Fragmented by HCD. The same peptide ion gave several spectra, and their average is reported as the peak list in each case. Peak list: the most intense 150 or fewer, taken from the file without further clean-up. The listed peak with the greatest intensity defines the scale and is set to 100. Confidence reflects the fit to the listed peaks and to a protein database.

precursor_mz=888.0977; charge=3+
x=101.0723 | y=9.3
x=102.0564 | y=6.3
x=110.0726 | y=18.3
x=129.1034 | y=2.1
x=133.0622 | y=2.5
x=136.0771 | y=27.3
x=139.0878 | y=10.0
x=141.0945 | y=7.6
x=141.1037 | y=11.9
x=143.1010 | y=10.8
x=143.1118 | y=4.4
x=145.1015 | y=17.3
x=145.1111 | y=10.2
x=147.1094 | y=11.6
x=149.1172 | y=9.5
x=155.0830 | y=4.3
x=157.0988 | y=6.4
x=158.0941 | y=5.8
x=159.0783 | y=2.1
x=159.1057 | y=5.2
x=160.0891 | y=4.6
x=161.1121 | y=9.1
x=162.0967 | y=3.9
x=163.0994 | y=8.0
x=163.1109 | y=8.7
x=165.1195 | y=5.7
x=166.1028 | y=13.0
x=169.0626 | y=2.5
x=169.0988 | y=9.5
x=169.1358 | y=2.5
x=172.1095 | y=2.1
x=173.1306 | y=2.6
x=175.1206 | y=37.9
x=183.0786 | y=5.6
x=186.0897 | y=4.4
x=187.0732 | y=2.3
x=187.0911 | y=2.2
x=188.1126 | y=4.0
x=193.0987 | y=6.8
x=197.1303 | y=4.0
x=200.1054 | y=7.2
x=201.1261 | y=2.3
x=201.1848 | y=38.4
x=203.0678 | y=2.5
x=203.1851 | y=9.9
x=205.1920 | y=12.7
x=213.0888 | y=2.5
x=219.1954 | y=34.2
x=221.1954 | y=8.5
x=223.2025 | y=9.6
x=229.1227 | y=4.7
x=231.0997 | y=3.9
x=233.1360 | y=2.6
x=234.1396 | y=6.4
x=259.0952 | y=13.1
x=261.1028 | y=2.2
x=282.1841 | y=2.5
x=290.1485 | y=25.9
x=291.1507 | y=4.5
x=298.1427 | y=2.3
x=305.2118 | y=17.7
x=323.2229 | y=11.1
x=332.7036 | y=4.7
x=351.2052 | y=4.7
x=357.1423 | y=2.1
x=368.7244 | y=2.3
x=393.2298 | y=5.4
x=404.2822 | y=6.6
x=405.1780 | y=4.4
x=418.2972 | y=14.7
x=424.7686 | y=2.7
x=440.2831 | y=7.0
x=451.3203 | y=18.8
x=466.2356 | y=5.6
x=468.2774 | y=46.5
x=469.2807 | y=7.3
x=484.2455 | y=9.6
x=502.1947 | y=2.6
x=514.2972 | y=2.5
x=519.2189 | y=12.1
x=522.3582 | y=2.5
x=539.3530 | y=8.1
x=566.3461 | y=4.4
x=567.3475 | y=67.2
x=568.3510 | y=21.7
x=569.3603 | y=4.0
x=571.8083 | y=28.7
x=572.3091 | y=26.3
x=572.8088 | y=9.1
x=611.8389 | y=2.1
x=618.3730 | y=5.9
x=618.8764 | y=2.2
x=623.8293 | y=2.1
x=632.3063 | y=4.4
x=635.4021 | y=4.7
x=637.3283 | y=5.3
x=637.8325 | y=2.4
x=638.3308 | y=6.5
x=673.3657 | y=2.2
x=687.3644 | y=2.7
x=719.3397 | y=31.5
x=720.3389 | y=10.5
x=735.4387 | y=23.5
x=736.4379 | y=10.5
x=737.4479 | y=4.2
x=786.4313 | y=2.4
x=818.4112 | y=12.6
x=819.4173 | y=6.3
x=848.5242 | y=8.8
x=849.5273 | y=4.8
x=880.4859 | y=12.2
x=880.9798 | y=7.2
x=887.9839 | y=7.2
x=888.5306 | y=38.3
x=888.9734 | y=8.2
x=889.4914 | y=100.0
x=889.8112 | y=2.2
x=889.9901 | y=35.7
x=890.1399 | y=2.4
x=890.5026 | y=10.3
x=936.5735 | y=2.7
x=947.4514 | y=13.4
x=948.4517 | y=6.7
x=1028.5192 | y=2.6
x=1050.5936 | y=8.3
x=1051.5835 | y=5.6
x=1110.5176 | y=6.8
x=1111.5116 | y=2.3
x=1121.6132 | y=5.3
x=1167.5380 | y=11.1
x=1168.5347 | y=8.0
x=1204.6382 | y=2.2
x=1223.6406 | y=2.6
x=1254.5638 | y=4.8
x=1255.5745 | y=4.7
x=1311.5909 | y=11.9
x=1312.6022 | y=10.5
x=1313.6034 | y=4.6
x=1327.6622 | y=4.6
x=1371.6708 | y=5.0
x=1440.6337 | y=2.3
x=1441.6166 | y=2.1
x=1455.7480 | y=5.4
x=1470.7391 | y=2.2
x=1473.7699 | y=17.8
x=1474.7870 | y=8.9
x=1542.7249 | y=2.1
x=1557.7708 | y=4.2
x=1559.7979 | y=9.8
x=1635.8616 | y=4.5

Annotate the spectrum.
175.1206 -> y1, 290.1485 -> y2, 405.1780 -> y3, 519.2189 -> y4, 632.3063 -> y5, 719.3397 -> y6, 818.4112 -> y7, 947.4514 -> y8, 1110.5176 -> y9, 1167.5380 -> y10, 1254.5638 -> y11, 1311.5909 -> y12, 1440.6337 -> y13, 468.2774 -> b1, 567.3475 -> b2, 735.4387 -> b4, 848.5242 -> b5, 1050.5936 -> b7, 1121.6132 -> b8, 158.0941 -> y1-NH3, 502.1947 -> y4-NH3, 440.2831 -> a1, 539.3530 -> a2, 282.1841 -> int. PAL, 484.2455 -> int. PALSD, 102.0564 -> E immonium, 136.0771 -> Y immonium, 305.2118 -> intact tag, 291.1507 -> y2 isotope, 469.2807 -> b1 isotope, 568.3510 -> b2 isotope, 569.3603 -> b2 2nd isotope, 720.3389 -> y6 isotope, 736.4379 -> b4 isotope, 737.4479 -> b4 2nd isotope, 819.4173 -> y7 isotope, 849.5273 -> b5 isotope, 948.4517 -> y8 isotope, 1051.5835 -> b7 isotope, 1111.5116 -> y9 isotope, 1168.5347 -> y10 isotope, 1255.5745 -> y11 isotope, 1312.6022 -> y12 isotope, 1313.6034 -> y12 2nd isotope, 1441.6166 -> y13 isotope

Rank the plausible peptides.
[+304.2054]-YVPALSDATEGSGYEVSINDDR [0.99]

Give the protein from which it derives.
Iron-sulfur cluster assembly protein SufD (sufD, P77689), residues 93 to 114.

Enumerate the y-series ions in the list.
y1, y2, y3, y4, y5, y6, y7, y8, y9, y10, y11, y12 and y13.